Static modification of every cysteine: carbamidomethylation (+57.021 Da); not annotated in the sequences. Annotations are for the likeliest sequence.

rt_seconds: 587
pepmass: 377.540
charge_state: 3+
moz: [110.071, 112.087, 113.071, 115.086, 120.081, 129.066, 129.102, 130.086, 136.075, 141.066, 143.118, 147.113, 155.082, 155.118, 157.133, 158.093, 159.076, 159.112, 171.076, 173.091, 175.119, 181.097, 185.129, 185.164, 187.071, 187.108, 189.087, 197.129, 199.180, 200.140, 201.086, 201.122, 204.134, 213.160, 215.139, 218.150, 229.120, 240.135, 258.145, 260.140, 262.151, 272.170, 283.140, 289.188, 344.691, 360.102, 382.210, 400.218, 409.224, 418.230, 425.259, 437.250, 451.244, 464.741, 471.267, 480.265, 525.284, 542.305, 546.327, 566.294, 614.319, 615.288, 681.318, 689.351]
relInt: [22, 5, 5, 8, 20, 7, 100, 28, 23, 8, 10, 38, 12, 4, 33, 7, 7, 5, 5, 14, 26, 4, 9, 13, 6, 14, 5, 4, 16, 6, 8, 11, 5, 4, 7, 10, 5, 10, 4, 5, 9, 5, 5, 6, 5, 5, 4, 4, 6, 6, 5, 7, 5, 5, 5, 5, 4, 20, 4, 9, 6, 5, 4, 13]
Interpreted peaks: 147.113 y1 | 218.150 y2 | 289.188 y3 | 418.230 y4 | 689.351 y7 | 409.224 y8^2 | 185.129 b2 | 614.319 b6 | 129.102 y1-H2O | 130.086 y1-NH3 | 200.140 y2-H2O | 201.122 y2-NH3 | 400.218 y4-H2O | 615.288 y6-NH3 | 464.741 y9-H2O^2 | 157.133 a2
Peptide matches:
#1 ALEKGDVEAAK (very high, 99%)
Chemical formula: C48H83N13O18
Calculated mass: 1129.5979 Da
Backbone bonds with an ion: 8 of 10
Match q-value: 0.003
Measured neutral mass: 1129.598 Da
Residues whose order the peaks leave open: A1-L2, G5-D6

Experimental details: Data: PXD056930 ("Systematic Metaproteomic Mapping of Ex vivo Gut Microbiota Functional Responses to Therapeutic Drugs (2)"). Sample conditions: organism: human gut metagenome; material: feces (ex vivo cultured gut microbiota). Digested with trypsin. Fragmentation: HCD; instrument: Orbitrap Exploris 480.